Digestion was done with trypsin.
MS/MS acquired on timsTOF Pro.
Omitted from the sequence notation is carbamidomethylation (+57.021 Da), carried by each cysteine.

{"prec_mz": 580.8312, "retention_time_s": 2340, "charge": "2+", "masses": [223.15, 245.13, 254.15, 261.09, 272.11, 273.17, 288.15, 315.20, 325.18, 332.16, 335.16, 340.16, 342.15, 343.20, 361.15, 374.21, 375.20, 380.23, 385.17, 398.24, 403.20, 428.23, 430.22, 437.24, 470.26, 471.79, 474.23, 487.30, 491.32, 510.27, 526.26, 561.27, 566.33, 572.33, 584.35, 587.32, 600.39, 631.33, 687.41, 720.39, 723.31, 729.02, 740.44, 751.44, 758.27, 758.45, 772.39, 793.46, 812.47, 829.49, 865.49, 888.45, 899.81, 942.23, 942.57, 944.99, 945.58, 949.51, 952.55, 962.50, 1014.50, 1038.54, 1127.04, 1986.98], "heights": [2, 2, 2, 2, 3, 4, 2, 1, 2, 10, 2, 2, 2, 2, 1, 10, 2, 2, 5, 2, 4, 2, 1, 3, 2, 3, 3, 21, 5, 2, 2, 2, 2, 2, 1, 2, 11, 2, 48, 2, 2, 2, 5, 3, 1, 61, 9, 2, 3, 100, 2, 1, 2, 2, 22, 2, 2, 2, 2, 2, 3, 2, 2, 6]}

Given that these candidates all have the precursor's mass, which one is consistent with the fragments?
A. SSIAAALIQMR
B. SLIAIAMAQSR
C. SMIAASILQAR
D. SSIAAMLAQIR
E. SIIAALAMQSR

C

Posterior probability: 99%
Assignments: 829.49 -> y8 | 758.45 -> y7 | 687.41 -> y6 | 942.57 -> y9 | 487.30 -> y4 | 600.39 -> y5 | 374.21 -> y3 | 332.16 -> b3 | 740.44 -> y7-H2O | 403.20 -> b4 | 812.47 -> y8-NH3 | 474.23 -> b5 | 471.79 -> y9²⁺ | 375.20 -> a4 | 561.27 -> b6